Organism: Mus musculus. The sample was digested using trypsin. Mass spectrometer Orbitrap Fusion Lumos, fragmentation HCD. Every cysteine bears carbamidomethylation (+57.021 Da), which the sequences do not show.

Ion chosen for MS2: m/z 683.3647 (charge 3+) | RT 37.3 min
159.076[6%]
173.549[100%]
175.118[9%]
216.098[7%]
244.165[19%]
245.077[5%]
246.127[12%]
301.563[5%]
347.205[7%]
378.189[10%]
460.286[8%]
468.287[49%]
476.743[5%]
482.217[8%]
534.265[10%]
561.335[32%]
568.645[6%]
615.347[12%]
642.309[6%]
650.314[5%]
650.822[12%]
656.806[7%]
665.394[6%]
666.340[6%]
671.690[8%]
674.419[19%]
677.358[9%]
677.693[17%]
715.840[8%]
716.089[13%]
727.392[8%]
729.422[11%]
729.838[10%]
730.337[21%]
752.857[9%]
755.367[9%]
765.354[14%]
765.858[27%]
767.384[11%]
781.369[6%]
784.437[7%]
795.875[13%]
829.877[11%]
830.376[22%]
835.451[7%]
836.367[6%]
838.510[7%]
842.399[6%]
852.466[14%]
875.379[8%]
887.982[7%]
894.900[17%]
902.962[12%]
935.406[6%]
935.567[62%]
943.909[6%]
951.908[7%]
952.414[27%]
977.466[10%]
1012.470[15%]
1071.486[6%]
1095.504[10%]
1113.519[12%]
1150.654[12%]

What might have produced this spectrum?
#1 CLAHLATMGGTPVERPLPK	firm

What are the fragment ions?
y8 935.57 | y8 2+ 468.29 | y2 244.17 | p-NH3 3+ 677.69 | b10 1012.47 | y16 2+ 852.47 | b11 1113.52 | b17 2+ 902.96 | a2 246.13 | y11 1150.65 | b7 767.38 | b11-H2O 1095.50 | p-H2O 3+ 677.36 | b4 482.22 | y14 2+ 727.39 | GGT internal 216.10 | y17 2+ 887.98 | y7 838.51 | y16 3+ 568.65 | b6 666.34